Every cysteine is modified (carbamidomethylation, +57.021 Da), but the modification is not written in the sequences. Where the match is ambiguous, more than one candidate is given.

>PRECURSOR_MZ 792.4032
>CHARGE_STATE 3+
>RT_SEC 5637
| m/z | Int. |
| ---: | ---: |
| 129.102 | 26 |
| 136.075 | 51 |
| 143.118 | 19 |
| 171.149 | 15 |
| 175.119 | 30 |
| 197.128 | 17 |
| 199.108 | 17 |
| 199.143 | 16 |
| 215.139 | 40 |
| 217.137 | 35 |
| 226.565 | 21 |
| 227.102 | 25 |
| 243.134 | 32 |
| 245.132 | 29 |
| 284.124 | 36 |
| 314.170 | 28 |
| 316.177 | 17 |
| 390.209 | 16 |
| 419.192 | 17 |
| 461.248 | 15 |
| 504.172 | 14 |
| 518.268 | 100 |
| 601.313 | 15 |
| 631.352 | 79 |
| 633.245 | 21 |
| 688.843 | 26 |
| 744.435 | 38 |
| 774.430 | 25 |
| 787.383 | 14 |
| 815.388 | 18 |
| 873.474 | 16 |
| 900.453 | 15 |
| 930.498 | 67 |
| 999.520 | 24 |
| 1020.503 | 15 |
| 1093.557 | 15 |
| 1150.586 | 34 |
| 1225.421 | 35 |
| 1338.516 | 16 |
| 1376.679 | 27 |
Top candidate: VVLCDDLLAPEGYGEIIGASQR (99%)
Formula: C103H167N27O35S
Intensity explained: 69%
Cleavages seen: 13 of 21
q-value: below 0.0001
Source protein: Asparagine--tRNA ligase (asnS, H9UDQ9)
Protein positions: 342-363
Precursor neutral mass: 2374.188 Da
Termini: one end was not made by the enzyme
Peak identities:
y1	175.119
y3	390.209
y4	461.248
y5	518.268
y6	631.352
y6++	316.177
y7	744.435
y8	873.474
y9	930.498
y10	1093.557
y11	1150.586
y13	1376.679
y13++	688.843
b2	199.143
b7	815.388
b9	999.520
a2	171.149
PE-CO internal	199.108
EI-CO internal	215.139
PE internal	227.102
EI internal	243.134
PEG internal	284.124
LCDD internal	504.172
imm(Y)	136.075

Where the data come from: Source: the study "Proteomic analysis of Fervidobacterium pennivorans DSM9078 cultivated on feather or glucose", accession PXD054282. In terms of species, the sample is from Fervidobacterium pennivorans DSM 9078. Sample details: strain: DSM 9078; genome: CP003260. Digestion was done with trypsin. The mass spectrometer used for acquisition was Orbitrap Exploris 480.